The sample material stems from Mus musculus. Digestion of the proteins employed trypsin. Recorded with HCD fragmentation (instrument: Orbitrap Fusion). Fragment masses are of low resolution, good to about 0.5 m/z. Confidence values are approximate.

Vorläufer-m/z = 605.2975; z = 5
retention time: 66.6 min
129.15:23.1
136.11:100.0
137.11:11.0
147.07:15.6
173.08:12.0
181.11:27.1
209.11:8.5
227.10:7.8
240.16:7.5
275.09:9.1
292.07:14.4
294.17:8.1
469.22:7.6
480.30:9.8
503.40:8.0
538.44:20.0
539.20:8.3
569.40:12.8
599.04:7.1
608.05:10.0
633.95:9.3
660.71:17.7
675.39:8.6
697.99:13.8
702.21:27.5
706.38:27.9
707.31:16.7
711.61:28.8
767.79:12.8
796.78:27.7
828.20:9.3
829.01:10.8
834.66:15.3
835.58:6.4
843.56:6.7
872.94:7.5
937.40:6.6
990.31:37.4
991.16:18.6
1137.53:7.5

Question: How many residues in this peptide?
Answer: The peptide has 25 residues.

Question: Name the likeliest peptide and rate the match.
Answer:
  YQDDNSLAHPNLFIEKAEAEEKWFK | 99%

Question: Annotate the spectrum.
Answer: imm(Y) at 136.11 | y16(2+) at 990.31 | y17(3+) or b6-17 at 706.38 | y1-18 at 129.15 | y1 at 147.07 | y21(3+) at 834.66 | b2 at 292.07 | y11(2+) at 697.99 | y9(2+) at 569.40 | y3 at 480.30 | y13(2+) at 828.20 | b2-17 at 275.09 | y2 at 294.17 | y12(3+) at 503.40 | y7(2+) at 469.22 | y9 at 1137.53 | y22(3+) at 872.94 | y7 at 937.40

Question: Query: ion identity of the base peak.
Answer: m/z 136.11 is labelled imm(Y), which refers to the immonium ion of tyrosine.